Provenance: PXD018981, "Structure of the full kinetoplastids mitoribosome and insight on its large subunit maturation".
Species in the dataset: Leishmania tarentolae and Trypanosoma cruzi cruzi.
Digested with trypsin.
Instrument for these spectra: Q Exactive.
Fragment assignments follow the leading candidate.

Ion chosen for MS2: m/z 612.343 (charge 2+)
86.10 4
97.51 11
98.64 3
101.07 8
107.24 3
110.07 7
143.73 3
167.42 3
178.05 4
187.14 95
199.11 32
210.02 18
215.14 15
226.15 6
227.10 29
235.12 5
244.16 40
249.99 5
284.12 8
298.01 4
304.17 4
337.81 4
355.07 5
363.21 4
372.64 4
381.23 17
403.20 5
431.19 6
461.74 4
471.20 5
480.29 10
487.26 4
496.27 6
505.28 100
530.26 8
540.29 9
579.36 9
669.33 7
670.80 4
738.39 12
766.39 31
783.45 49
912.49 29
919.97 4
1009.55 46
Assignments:
* 244.16 = y2+
* 381.23 = y3+
* 480.29 = y4+
* 579.36 = y5+
* 783.45 = y7+
* 912.49 = y8+
* 1009.55 = y9+
* 505.28 = y9++
* 215.14 = b2+
* 226.15 = y2-H2O+
* 363.21 = y3-H2O+
* 496.27 = y9-H2O++
* 187.14 = a2+
* 199.11 = internal-PE-CO
* 227.10 = internal-PE
* 235.12 = internal-HP
* 284.12 = internal-PEG
* 304.17 = internal-GFV
* 431.19 = internal-PEGF
* 530.26 = internal-PEGFV
* 86.10 = imm. L/I
* 110.07 = imm. H
Top hit: TLPEGFVVHPK
Confidence: very high
Mods: none
Precursor neutral mass: 1222.671 Da
Residues the ladder does not order: T1-L2, G5-F6, P10-K11